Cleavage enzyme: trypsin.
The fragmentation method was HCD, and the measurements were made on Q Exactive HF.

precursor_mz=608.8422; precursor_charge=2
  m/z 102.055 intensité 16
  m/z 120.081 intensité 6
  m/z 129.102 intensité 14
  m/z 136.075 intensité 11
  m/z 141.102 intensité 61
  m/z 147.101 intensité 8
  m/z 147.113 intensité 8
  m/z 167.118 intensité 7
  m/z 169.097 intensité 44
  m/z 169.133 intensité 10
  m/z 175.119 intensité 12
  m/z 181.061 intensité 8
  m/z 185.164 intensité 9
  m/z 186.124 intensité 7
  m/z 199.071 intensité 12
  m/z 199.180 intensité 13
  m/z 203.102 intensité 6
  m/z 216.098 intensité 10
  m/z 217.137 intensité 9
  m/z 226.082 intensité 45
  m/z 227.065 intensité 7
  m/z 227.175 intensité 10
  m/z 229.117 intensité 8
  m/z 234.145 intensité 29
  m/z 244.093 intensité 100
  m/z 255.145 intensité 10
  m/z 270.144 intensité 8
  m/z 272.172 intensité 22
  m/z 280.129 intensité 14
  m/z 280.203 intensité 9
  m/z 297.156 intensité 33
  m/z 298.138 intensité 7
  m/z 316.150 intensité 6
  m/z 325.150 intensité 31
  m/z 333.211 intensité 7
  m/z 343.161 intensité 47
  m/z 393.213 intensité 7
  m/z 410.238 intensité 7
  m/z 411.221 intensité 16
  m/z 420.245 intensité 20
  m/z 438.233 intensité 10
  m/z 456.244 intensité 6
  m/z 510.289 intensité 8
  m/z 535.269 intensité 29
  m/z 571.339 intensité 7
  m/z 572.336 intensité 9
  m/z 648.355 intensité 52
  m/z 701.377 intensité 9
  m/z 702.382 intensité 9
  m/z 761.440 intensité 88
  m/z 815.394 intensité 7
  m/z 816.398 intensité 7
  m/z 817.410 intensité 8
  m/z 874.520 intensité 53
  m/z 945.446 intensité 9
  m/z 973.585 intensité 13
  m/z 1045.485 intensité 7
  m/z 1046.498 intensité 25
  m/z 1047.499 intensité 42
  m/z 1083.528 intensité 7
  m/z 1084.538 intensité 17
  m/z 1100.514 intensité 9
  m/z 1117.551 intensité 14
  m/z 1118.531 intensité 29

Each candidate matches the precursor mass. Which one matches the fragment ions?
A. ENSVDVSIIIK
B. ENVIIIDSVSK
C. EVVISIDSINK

ENVIIIDSVSK, option B. b and y ions with a match: 3 for A, 12 for B and 2 for C.

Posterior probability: 0.99
Ion assignments: y1 +K = 147.113, y2 +S = 234.145, y3 +V = 333.211, y4 +S = 420.245, y5 +D = 535.269, y6 +I = 648.355, y7 +I = 761.440, y8 +I = 874.520, y9 +V = 973.585, b2 +EN = 244.093, b3 +V = 343.161, b4 +I = 456.244, y1-H2O = 129.102, b2-H2O = 226.082, b2-NH3 = 227.065, b3-H2O = 325.150, b4-H2O = 438.233, a1 = 102.055, a2 = 216.098, int. II-CO = 199.180, int. II = 227.175, int. ID = 229.117, int. IDS-H2O = 298.138, int. IDS = 316.150